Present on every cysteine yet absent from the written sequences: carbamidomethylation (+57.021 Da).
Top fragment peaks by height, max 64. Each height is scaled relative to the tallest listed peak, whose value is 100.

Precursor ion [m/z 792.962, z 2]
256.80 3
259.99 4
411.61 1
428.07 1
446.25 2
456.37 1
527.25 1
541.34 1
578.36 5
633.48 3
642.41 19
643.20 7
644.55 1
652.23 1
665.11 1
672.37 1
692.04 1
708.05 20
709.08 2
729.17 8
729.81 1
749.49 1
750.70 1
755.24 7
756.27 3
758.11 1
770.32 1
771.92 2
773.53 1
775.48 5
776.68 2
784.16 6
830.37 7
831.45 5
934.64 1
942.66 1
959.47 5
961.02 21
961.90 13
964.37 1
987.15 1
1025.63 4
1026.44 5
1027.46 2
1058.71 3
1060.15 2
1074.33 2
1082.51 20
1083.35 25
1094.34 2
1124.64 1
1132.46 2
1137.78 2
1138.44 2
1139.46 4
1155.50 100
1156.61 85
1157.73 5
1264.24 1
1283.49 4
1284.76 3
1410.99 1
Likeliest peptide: AVMKPVEGTILTVAR
Match confidence: high, 99%
Formula: C70H125N19O20S
Calculated mass: 1583.9069 Da
Explained intensity: 60%
Backbone bonds with an ion: 7 of 14
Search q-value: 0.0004
From protein: DhaL domain-containing protein (C8U37_12628, A0A2T5IAE7)
Annotated peaks:
y8	830.37
y9	959.47
y11	1155.50
y11²⁺	578.36
y12	1283.49
y12²⁺	642.41
y13²⁺	708.05
b7	755.24
b10	1026.44
b11	1139.46
y11-NH3	1138.44
y8 isotope	831.45
b10 isotope	1027.46
y11 isotope	1156.61

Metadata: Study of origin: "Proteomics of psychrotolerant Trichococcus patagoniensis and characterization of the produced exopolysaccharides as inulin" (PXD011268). Species sampled: Trichococcus patagoniensis. Sample conditions: strain: DSM 18806T; material: cells; treatment: growth at 30 °C; extract: French press lysate, in-gel tryptic digest; fraction: gel slice a. Enzymatic digestion was performed using trypsin. Peptides were fragmented with CID and the spectra were recorded on LTQ Orbitrap. MS2 resolution: low (0.5 m/z tolerance).